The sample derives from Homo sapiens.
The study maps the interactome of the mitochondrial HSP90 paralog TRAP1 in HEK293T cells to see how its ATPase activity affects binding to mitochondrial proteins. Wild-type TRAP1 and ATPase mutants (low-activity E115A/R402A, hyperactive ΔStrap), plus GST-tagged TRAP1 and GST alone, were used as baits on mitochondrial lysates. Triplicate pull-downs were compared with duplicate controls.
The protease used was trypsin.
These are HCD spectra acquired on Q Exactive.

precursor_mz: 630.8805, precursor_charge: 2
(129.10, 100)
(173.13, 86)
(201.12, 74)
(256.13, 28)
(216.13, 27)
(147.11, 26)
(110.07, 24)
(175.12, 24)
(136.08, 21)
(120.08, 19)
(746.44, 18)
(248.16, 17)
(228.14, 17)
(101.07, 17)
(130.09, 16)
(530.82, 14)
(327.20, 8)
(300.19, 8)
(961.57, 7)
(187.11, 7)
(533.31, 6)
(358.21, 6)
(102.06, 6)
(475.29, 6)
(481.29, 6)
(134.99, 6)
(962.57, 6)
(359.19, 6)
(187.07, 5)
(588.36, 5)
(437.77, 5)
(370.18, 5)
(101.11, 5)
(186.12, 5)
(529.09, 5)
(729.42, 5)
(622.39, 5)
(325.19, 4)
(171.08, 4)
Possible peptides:
1. SLVSKGTLVQTK	0.99
PTMs: none
Elemental formula: C55H101N15O18
Monoisotopic mass: 1259.7449 Da
Precursor mass error: +1.2 ppm
Backbone bonds with an ion: 7 of 11
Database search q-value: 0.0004
Observed mass: 1259.746 Da
Interpreted peaks:
  101.07 imm(Q)
  101.11 imm(K)
  129.10 y1-H2O
  130.09 y1-NH3
  147.11 y1
  173.13 a2
  186.12 internal KG
  187.11 internal VS
  201.12 b2
  216.13 internal SK
  228.14 internal VQ
  248.16 y2
  300.19 b3
  358.21 y3-H2O
  359.19 y3-NH3
  437.77 y8++
  475.29 y4
  481.29 y9++
  530.82 y10++
  729.42 y7-NH3
  746.44 y7
  961.57 y9